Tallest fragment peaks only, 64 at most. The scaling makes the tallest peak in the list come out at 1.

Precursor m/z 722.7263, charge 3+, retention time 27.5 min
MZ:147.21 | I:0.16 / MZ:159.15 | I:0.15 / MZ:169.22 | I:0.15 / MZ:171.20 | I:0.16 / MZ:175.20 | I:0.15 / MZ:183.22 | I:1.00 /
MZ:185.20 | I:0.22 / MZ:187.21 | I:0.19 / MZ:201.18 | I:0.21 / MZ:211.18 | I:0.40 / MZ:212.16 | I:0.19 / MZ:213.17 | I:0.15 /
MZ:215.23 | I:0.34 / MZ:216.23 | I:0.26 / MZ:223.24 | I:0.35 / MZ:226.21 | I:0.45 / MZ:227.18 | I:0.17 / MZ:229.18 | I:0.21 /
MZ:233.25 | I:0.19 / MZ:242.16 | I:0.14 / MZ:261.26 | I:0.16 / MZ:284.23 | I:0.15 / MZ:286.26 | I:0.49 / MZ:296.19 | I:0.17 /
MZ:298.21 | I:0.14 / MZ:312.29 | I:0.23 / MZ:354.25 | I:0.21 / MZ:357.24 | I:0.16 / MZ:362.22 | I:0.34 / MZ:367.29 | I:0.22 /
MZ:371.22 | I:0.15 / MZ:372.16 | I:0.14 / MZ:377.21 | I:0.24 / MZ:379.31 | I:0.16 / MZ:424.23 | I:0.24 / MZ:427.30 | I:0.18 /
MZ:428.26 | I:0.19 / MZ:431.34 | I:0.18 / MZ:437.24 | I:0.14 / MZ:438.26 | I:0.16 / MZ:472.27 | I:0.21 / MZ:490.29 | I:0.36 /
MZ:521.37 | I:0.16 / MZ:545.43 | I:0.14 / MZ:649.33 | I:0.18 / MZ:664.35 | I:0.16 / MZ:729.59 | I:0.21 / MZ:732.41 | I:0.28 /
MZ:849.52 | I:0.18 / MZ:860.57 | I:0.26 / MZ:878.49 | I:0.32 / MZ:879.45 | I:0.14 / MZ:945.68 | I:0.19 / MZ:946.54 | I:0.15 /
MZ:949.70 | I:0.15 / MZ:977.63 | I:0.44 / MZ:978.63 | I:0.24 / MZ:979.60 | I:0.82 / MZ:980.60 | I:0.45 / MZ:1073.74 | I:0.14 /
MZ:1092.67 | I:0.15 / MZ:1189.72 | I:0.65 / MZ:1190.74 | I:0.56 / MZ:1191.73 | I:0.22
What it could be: {"KPPTPQQTVPISETTALTEK": "very strong"}
Mods: none
Mass error: -0.4 ppm
Matched intensity: 39%
Cleavages seen: 11 of 19
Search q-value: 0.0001
Measured neutral mass: 2165.157 Da
Stretches of unproven order: K1-P2, P3-T4, Q7-T8, S12-A16, T18-E19
Ion assignments: 979.60 is y9 | 1189.72 is y11 | 1190.74 is y11 isotope | 226.21 is b2 | 980.60 is y9 isotope | 977.63 is b9 | 490.29 is y4 | 878.49 is b8 | 860.57 is b8-H2O | 424.23 is b4 | 377.21 is y3 | 978.63 is b9 isotope | 472.27 is y4-H2O | 649.33 is b6 | 147.21 is y1 | 521.37 is b5 | 261.26 is b5^2+ | 1092.67 is y10 | 879.45 is b8 isotope

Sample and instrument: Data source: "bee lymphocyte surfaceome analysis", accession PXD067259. Source organism: Apis mellifera. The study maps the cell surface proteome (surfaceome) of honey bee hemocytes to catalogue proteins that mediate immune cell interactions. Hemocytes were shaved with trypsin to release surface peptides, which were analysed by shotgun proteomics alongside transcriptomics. Sample details: material: hemocytes; extract: cell-surface tryptic shaving peptides. Proteins were digested with trypsin. Spectra from Orbitrap Exploris 240, fragmentation method HCD. Low-resolution MS/MS; allow 0.5 m/z on fragment masses.